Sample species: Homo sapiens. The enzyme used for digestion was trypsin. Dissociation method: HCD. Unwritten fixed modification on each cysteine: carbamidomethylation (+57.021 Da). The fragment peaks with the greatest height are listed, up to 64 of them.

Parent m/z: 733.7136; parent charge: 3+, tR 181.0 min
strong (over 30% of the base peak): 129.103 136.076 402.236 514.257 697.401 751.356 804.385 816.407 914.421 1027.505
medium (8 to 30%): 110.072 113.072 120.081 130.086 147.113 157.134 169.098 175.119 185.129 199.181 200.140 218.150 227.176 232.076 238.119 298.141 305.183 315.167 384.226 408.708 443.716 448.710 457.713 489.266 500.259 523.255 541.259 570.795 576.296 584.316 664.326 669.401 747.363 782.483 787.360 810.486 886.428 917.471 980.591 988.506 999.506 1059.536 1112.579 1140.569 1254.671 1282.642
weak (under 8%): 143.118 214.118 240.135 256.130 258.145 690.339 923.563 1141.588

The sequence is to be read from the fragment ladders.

The precursor ion at m/z 733.7136 carries charge 3+, so its neutral mass is 2198.119 Da.

The y ions, taken from the C-terminus, build up from water plus a proton (19.018):
y1 147.113: +128.095 = K
y2 218.150: +71.037 = A
y3 305.183: +87.033 = S
y4 402.236: +97.053 = P
y5 489.266: +87.030 = S
y6 576.296: +87.030 = S
y7 690.339: +114.043 = N
y8 747.363: +57.024 = G
y9 804.385: +57.022 = G
y10 917.471: +113.086 = L/I
y11 988.506: +71.035 = A
y12 1059.536: +71.030 = A
The last y ion falls 1139.59 short of MH+, which corresponds to residues left unassigned

From a start of one proton (1.007), the b ions read from the N-terminal end:
b(n) 664.326: +663.319 = residues left unassigned
b(n) 751.356: +87.030 = S
b(n) 914.421: +163.065 = Y
b(n) 1027.505: +113.084 = L/I

The complement of y 1059.536 lies 113.09 from b 1027.505: L/I

That gives <663.319>SYLLAALGGNSSPSAK; these steps do not settle the rest. L stands for leucine or isoleucine, which have the same mass.

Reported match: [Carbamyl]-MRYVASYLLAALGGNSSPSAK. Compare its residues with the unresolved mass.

663.319 = [Carbamyl]-MRYVA (calculated 663.316)
Calculated mass 2198.115 Da; observed 2198.119 Da.

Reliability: near certain, 99%
Interpreted peaks: 147.113 [y1]; 218.150 [y2]; 305.183 [y3]; 402.236 [y4]; 489.266 [y5]; 576.296 [y6]; 690.339 [y7]; 747.363 [y8]; 804.385 [y9]; 917.471 [y10]; 988.506 [y11]; 1059.536 [y12]; 664.326 [b5]; 751.356 [b6]; 914.421 [b7]; 457.713 [b7 2+]; 1027.505 [b8]; 514.257 [b8 2+]; 570.795 [b9 2+]; 129.103 [y1-H2O]; 130.086 [y1-NH3]; 200.140 [y2-H2O]; 384.226 [y4-H2O]; 787.360 [y9-NH3]; 448.710 [b7-H2O 2+]; 886.428 [a7]; 999.506 [a8]; 157.134 [int LA-CO]; 185.129 [int LA]; 199.181 [int LL-CO]; 227.176 [int LL]; 238.119 [int PSA-H2O]; 240.135 [int VAS-H2O]; 256.130 [int PSA]; 258.145 [int VAS]; 136.076 [imm. Y]